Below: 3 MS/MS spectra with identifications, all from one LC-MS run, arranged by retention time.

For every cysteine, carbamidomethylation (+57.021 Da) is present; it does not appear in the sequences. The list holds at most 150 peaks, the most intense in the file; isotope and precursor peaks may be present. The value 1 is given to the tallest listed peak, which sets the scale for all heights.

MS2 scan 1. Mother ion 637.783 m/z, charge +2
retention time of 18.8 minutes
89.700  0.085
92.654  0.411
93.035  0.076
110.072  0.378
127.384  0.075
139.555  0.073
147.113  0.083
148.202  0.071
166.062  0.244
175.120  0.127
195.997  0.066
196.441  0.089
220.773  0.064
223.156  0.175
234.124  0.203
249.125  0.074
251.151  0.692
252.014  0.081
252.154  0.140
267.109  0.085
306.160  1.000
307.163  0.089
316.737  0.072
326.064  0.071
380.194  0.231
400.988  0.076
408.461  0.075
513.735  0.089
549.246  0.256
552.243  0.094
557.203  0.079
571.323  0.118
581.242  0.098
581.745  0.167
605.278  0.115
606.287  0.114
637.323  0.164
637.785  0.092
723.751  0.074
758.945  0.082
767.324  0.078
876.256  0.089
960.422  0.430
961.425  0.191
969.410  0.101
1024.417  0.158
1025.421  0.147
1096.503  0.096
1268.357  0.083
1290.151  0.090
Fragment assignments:
175.12: y1 +R
306.16: y2 +M
767.32: y6
1024.42: y8 +EQ
581.24: y9++ +H
251.15: b2 +LH
380.19: b3 +E
969.41: b8
960.42: y8-CH4SO
549.25: y9-CH4SO++
223.16: a2
637.79: prec++
267.11: internal HE
110.07: immonium H
252.15: b2 isotope
307.16: y2 isotope
961.43: y8-CH4SO isotope
1025.42: y8 isotope
Candidate peptides:
1) LHEQQM[Oxidation]ADMR (prob. 0.99)
PTMs: oxidation on M6
Share of listed intensity explained: 56%
Bonds covered: 6 of 9
Source protein: Myosin-9 (MYH9, A0A671YDP7)
Protein positions: 1208-1217
Residues whose order the peaks leave open: Q5-D8

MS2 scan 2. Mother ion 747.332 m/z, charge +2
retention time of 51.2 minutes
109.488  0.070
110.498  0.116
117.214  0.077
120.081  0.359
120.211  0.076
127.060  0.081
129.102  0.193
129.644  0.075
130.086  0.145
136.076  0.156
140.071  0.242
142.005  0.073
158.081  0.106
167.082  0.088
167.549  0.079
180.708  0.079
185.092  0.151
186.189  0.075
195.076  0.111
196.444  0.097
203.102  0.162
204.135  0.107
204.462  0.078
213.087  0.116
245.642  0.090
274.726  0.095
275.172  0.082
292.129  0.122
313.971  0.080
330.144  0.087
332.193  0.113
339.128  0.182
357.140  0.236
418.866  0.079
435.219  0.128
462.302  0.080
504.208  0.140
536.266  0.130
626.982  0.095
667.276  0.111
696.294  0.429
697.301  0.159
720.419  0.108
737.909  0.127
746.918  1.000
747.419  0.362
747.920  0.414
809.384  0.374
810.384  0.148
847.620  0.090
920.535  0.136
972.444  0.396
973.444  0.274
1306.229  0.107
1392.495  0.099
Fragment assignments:
435.22: y4
536.27: y5 +T
696.29: y6 +C
809.38: y7 +I
972.44: y8 +Y
129.10: y1-H2O
130.09: y1-NH3
213.09: b2-H2O
357.14: b4-H2O
504.21: b5-H2O
667.28: b6-H2O
203.10: a2
292.13: internal SGF
120.08: immonium F
136.08: immonium Y
697.30: y6 isotope
810.38: y7 isotope
973.44: y8 isotope
Candidate peptides:
1) ETSGFYICTSSNK (prob. 0.90)
PTMs: only the fixed ones
Share of listed intensity explained: 42%
Bonds covered: 5 of 12
Source protein: Ig-like domain-containing protein (LOC115579705, A0A671WZ22)
Protein positions: 217-229
Residues whose order the peaks leave open: E1-F5, S10-K13

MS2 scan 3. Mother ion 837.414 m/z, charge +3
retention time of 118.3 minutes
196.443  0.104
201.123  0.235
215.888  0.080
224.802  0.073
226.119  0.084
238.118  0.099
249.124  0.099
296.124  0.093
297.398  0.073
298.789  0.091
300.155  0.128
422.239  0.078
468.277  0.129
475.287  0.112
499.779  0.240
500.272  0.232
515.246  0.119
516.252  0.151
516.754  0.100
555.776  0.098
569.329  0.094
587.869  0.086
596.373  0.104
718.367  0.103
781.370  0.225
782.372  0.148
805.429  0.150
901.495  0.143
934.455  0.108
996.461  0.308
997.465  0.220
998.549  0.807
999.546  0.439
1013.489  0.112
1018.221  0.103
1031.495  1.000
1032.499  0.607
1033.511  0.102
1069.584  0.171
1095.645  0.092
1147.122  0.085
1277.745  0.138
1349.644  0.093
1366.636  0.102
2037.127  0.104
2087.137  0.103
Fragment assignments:
475.29: y4
718.37: y6 +QD
934.46: y8 +SE
1031.50: y9 +P
516.25: y9++
781.37: b7
996.46: b9 +SQ
1366.64: b13
1013.49: y9-H2O
300.16: internal LAD
516.75: y9++ isotope
782.37: b7 isotope
997.47: b9 isotope
1032.50: y9 isotope
1033.51: y9 2nd isotope
Candidate peptides:
1) DPQPTELSQLADALPSEQDTQVK (prob. 0.90)
PTMs: none
Share of listed intensity explained: 43%
Bonds covered: 7 of 22
Residues whose order the peaks leave open: D1-L7, S8-Q9, L10-A13, S16-E17, Q18-D19, T20-K23

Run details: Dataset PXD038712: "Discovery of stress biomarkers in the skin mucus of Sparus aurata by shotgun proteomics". Origin (species): Sparus aurata. The sample: material: skin mucus; treatment: hypoxia. Protease: trypsin. The instrument used was Q Exactive.